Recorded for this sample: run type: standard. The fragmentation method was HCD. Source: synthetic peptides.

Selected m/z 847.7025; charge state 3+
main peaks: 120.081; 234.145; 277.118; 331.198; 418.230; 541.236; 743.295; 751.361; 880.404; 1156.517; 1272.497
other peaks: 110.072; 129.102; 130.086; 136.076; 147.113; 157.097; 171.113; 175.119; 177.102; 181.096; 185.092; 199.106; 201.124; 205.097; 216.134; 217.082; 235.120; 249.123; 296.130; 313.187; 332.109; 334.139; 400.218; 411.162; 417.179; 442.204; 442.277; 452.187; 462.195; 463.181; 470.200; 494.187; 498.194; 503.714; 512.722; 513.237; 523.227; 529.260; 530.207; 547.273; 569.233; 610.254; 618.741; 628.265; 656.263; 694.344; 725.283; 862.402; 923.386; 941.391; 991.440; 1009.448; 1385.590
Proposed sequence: SSASHASDPTTDDIFEEGFESPSK
Match confidence: secure, 99%
Mods: none
Formula: C107H157N27O45
Calculated monoisotopic mass: 2540.0827 Da
Error: +1.2 ppm
Measured neutral mass: 2540.086 Da
Peak identities: 110.072 = imm(H); 120.081 = imm(F); 129.102 = y1-H2O; 130.086 = y1-NH3; 147.113 = y1; 157.097 = y3-H2O 2+; 171.113 = int PT-CO; 177.102 = int GF-CO; 181.096 = int PT-H2O; 185.092 = int SP; 199.106 = int PT; 205.097 = int GF; 216.134 = y2-H2O; 217.082 = int TD; 234.145 = y2; 249.123 = int FE-CO; 277.118 = int FE; 313.187 = y3-H2O; 331.198 = y3; 332.109 = int TDD; 334.139 = int EGF; 400.218 = y4-H2O; 411.162 = int HASD; 418.230 = y4; 442.204 = a5; 452.187 = b5-H2O; 462.195 = b10-H2O 2+; 463.181 = int FEEG; 470.200 = b5; 512.722 = b11-H2O 2+; 523.227 = b6-H2O; 529.260 = y5-H2O; 530.207 = int PTTDD; 541.236 = b6; 547.273 = y5; 610.254 = b7-H2O; 628.265 = b7; 694.344 = y6; 725.283 = b8-H2O; 743.295 = b8; 751.361 = y7; 862.402 = y8-H2O; 880.404 = y8; 923.386 = b10-H2O; 941.391 = b10; 991.440 = y9-H2O; 1009.448 = y9; 1156.517 = y10; 1272.497 = b13; 1385.590 = b14